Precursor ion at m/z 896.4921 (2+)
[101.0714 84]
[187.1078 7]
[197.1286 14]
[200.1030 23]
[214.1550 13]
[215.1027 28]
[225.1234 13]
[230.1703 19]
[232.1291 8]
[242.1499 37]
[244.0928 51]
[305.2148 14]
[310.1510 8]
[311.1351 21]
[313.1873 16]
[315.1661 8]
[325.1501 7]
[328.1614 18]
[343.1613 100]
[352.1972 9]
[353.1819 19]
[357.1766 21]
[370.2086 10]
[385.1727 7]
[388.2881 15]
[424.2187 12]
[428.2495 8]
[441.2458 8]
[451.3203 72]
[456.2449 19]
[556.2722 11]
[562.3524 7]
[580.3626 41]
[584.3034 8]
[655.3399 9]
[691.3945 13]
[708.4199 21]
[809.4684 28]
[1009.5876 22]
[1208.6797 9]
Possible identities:
1) VDQLQAQLSTQEK(tmtpro) - firm, 99%
Modified residues: a TMTpro tag on K13 | Precursor error: -0.1 ppm | Share of listed intensity explained: 82% | Backbone bonds with an ion: 10 of 12 | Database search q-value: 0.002 | Protein match: Calcium-binding and coiled-coil domain-containing protein 2 (CALCOCO2, Q13137) | Location: 230-242 | Protein's organism: Homo sapiens | Order not shown by the fragments: V1-D2, L8-S9
Peak annotations:
[101.0714 84] imm Q
[187.1078 7] a2
[197.1286 14] unassigned
[200.1030 23] int(QA)
[214.1550 13] int(QL-CO)
[215.1027 28] b2
[225.1234 13] unassigned
[230.1703 19] unassigned
[232.1291 8] unassigned
[242.1499 37] int(QL)
[244.0928 51] int(DQ)
[305.2148 14] tag ion
[310.1510 8] unassigned
[311.1351 21] unassigned
[313.1873 16] int(LQA)
[315.1661 8] a3
[325.1501 7] b3-H2O
[328.1614 18] int(QAQ)
[343.1613 100] b3
[352.1972 9] unassigned
[353.1819 19] unassigned
[357.1766 21] int(DQL)
[370.2086 10] int(QLQ)
[385.1727 7] unassigned
[388.2881 15] unassigned
[424.2187 12] unassigned
[428.2495 8] a4
[441.2458 8] int(QLQA)
[451.3203 72] y1
[456.2449 19] b4
[556.2722 11] unassigned
[562.3524 7] y2-H2O
[580.3626 41] y2
[584.3034 8] b5
[655.3399 9] b6
[691.3945 13] y3-NH3
[708.4199 21] y3
[809.4684 28] y4
[1009.5876 22] y6
[1208.6797 9] y8

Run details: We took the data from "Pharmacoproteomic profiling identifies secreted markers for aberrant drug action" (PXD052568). Species sampled: Homo sapiens. Sample conditions: strain: HepaRG. Cleavage enzyme: trypsin.